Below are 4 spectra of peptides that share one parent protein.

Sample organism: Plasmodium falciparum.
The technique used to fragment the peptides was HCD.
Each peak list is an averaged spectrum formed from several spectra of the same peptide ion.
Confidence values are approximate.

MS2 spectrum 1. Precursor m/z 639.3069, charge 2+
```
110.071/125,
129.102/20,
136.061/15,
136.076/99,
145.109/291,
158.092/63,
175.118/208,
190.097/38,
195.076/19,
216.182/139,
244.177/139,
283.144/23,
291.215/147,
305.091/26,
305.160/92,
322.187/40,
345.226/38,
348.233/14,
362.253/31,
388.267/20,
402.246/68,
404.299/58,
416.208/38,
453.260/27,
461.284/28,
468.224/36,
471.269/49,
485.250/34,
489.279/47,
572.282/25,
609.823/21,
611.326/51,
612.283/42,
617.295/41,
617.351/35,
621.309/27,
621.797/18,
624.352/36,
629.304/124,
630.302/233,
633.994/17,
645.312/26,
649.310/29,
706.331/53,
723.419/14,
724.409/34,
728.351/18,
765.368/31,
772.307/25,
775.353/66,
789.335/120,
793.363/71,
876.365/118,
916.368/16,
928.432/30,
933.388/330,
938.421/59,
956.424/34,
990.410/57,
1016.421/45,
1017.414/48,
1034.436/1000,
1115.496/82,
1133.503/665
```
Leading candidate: [iTRAQ4plex]-VTGSC[Carbamidomethyl]GSYFR (99%)
Fragment annotation: {"y1": 175.12, "y2": 322.19, "y3": 485.25, "y4": 572.28, "y5": 629.30, "y6": 789.34, "y7": 876.37, "y8": 933.39, "y9": 1034.44, "b1": 244.18, "b2": 345.23, "b3": 402.25, "b4": 489.28, "b5": 649.31, "b6": 706.33, "b7": 793.36, "b8": 956.42, "y1-NH3": 158.09, "y2-NH3": 305.16, "y3-NH3": 468.22, "y5-NH3": 612.28, "y6-NH3": 772.31, "y8-NH3": 916.37, "y9-H2O": 1016.42, "y9-NH3": 1017.41, "b4-H2O": 471.27, "b7-H2O": 775.35, "b8-H2O": 938.42, "a1": 216.18, "a4": 461.28, "a5": 621.31, "a7": 765.37, "a8": 928.43, "precursor-H2O²⁺": 630.30, "int GSC[Carbamidomethyl]": 305.09, "imm(Y)": 136.08, "cleaved tag": 145.11}

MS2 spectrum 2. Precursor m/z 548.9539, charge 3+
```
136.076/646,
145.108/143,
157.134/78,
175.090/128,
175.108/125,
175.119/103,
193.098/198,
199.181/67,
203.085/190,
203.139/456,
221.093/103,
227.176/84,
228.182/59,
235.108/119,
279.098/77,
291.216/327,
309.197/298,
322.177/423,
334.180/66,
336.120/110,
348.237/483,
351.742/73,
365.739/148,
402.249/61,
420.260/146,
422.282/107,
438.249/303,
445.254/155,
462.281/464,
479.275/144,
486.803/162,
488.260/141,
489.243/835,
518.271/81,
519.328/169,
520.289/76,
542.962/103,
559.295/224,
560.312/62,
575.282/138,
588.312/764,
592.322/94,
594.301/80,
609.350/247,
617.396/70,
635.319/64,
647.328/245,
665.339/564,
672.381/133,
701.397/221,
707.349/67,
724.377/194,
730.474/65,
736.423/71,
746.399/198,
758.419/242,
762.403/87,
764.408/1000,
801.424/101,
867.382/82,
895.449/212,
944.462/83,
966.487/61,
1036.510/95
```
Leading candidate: [iTRAQ4plex]-TQDVIGYDFNGK[iTRAQ4plex] (99%)
Fragment annotation: {"y1": 291.22, "y2": 348.24, "y3": 462.28, "y4": 609.35, "y5": 724.38, "y7": 944.46, "b3": 489.24, "b4": 588.31, "b5": 701.40, "b6": 758.42, "b8": 1036.51, "y3-NH3": 445.25, "y4-NH3": 592.32, "y5-NH3": 707.35, "a4": 560.31, "int IGY": 334.18, "int GYD": 336.12, "imm(Y)": 136.08, "cleaved tag": 145.11}

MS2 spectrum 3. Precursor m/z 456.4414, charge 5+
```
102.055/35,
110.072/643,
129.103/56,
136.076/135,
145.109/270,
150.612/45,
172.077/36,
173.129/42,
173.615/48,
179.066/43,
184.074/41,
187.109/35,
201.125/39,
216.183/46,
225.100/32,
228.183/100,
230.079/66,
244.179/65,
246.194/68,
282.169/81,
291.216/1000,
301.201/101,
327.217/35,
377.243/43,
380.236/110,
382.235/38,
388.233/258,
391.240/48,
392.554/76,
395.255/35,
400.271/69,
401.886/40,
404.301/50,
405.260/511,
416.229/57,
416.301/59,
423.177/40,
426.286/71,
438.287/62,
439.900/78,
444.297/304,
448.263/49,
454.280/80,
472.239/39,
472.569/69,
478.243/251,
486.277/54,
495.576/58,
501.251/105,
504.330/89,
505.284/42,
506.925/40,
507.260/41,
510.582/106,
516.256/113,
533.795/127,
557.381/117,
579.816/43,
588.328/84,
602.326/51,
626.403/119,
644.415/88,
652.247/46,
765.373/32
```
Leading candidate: [iTRAQ4plex]-VTVISHNNGHNDNLDVNK[iTRAQ4plex] (99%)
Fragment annotation: {"y1": 291.22, "y2": 405.26, "y3": 504.33, "b1": 244.18, "b3": 444.30, "b4": 557.38, "b5": 644.42, "b6²⁺": 391.24, "b7²⁺": 448.26, "b8²⁺": 505.28, "b9²⁺": 533.80, "b10²⁺": 602.33, "b10³⁺": 401.89, "b11³⁺": 439.90, "b12³⁺": 478.24, "b13³⁺": 516.26, "y2-NH3": 388.23, "b2-H2O": 327.22, "b3-H2O": 426.29, "b5-H2O": 626.40, "b6-H2O²⁺": 382.24, "b13-NH3²⁺": 765.37, "a1": 216.18, "a3": 416.30, "int TV-CO": 173.13, "int TV": 201.13, "int SH": 225.10, "int ND": 230.08, "int HNNG": 423.18, "imm(H)": 110.07, "cleaved tag": 145.11}

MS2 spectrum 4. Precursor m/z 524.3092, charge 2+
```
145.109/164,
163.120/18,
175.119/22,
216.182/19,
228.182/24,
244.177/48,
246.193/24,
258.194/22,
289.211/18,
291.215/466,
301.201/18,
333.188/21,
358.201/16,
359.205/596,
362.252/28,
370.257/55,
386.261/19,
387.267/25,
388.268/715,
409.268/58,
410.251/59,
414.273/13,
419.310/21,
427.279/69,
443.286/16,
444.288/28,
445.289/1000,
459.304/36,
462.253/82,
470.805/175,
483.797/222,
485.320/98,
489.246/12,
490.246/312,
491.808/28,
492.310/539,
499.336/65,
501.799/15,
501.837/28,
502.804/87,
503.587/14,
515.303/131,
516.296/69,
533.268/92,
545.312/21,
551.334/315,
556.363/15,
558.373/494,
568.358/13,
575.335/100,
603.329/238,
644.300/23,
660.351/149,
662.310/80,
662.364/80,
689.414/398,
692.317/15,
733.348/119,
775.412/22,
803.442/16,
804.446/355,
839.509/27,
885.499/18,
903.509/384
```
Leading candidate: [iTRAQ4plex]-VDMLGPK[iTRAQ4plex] (99%)
Fragment annotation: {"y1": 291.22, "y2": 388.27, "y3": 445.29, "y4": 558.37, "y5": 689.41, "y6": 804.45, "b1": 244.18, "b2": 359.21, "b3": 490.25, "b4": 603.33, "b5": 660.35, "y2-H2O": 370.26, "y3-H2O": 427.28, "a1": 216.18, "a3": 462.25, "a4": 575.34, "precursor-H2O²⁺": 515.30, "cleaved tag": 145.11}

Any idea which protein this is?
Serine-repeat antigen protein 6 (SERA6, Q9TY96).

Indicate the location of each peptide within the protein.
VTVISHNNGHNDNLDVNK (27-44), VTGSCGSYFR (186-195), TQDVIGYDFNGK (786-797), VDMLGPK (849-855).

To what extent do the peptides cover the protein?
47 of 1031 residues (5%).